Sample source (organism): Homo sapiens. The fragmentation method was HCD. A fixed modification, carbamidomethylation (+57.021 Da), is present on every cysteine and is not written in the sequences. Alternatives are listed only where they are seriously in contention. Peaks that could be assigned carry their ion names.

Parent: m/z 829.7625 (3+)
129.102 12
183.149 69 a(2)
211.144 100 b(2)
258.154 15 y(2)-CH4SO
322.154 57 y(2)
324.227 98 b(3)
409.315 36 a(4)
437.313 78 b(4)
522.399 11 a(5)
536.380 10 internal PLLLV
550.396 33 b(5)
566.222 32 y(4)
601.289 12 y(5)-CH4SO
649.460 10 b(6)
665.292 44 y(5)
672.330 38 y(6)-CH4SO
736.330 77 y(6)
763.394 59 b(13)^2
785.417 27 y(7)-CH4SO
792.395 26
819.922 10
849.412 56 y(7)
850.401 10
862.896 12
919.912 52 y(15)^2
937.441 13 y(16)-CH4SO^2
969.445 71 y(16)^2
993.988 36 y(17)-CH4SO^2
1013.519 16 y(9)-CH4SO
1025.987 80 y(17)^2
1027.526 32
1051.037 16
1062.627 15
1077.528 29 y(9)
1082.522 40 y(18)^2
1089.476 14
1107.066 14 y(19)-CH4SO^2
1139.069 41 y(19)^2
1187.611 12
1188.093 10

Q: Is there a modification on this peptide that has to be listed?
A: Yes (oxidation on M20).

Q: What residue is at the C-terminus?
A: Arginine (R).

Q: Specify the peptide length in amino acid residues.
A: Length: 21 residues.

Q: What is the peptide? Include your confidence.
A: LPLLLVDEMEEKDILAVEDM(+15.99)R [confident]